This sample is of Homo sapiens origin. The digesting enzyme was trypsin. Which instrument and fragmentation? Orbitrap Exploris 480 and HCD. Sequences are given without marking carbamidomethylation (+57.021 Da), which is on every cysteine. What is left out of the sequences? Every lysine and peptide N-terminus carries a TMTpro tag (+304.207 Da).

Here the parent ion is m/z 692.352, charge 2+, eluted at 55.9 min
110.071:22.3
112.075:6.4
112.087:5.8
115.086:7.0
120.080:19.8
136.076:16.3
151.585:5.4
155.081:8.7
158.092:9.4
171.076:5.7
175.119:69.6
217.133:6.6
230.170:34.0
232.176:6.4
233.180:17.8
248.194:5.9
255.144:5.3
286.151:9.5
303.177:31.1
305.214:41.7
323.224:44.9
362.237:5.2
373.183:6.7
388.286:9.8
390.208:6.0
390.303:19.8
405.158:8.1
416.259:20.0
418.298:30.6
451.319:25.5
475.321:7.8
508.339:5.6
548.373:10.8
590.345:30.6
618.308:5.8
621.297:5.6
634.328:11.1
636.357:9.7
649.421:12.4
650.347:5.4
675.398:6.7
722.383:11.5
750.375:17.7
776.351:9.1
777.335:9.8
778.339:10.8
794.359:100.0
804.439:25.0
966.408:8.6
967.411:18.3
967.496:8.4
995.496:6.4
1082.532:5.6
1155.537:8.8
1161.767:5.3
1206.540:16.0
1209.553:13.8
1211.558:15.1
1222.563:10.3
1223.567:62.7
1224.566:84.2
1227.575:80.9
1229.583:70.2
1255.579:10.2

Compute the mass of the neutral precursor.
Neutral mass: 1382.689 Da; formula: (m/z − 1.00728) × 2.

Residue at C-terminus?
R = arginine.

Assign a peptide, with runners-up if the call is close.
IGN[Deamidated]CPFSQR
Certainty: 0.99

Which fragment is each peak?
112.087 imm(R-NH3), 120.080 imm(F), 158.092 y1-NH3+, 175.119 y1+, 286.151 y2-NH3+, 303.177 y2+, 305.214 whole tag, 373.183 y3-NH3+, 390.208 y3+, 390.303 a1+, 405.158 internal-CPF, 418.298 b1+, 475.321 b2+, 590.345 b3+, 634.328 y5+, 722.383 a4+, 750.375 b4+, 776.351 y6-H2O+, 777.335 y6-NH3+, 794.359 y6+, 966.408 y8+

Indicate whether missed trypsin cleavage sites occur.
None.

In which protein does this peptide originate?
Chloride intracellular channel protein 4 (CLIC4, Q9Y696), residues 32 to 40 (other genes whose proteins hold it: 3).

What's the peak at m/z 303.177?
That peak, m/z 303.177, is y2+: the last 2 residues (QR), charge 1+.